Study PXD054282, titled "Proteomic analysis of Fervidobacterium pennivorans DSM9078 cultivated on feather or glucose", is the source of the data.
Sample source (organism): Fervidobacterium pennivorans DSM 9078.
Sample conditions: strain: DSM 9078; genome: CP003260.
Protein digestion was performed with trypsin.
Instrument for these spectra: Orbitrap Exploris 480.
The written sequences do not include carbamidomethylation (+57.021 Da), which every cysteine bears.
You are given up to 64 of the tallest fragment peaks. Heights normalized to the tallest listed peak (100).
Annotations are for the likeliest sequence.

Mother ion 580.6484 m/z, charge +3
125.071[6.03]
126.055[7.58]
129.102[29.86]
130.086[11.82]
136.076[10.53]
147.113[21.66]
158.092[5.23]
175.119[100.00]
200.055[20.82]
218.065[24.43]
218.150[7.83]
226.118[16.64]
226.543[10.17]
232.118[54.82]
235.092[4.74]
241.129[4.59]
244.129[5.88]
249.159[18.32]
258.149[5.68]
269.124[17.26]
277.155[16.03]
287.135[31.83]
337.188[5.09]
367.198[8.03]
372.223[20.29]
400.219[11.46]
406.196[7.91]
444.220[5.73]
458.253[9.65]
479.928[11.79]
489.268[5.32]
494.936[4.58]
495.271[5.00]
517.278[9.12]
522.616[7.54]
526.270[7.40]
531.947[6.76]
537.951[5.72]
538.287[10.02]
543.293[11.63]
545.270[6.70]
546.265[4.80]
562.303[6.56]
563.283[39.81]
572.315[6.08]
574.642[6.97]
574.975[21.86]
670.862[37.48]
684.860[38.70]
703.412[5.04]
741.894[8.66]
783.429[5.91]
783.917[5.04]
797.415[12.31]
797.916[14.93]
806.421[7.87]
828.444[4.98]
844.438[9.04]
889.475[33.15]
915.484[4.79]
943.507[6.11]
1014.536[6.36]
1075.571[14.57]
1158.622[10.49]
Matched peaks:
m/z 147.113: y1 +K
m/z 372.223: y3 +PQ
m/z 741.894: y14 2+
m/z 158.092: b3 2+ +TRG
m/z 444.220: b4 +E
m/z 543.293: b5 +V
m/z 684.860: b13 2+
m/z 797.415: b15 2+ +PQ
m/z 129.102: y1-H2O
m/z 130.086: y1-NH3
m/z 241.129: b2-NH3
m/z 574.642: prec-H2O 3+
m/z 574.975: prec-NH3 3+
m/z 226.118: internal VSG-H2O
m/z 244.129: internal VSG
m/z 797.916: b15 2+ iso1
Candidate: TRGEVSGGGRKPWPQK (90%)
Molecular formula: C75H122N26O22
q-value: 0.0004
Protein's organism: Fervidobacterium pennivorans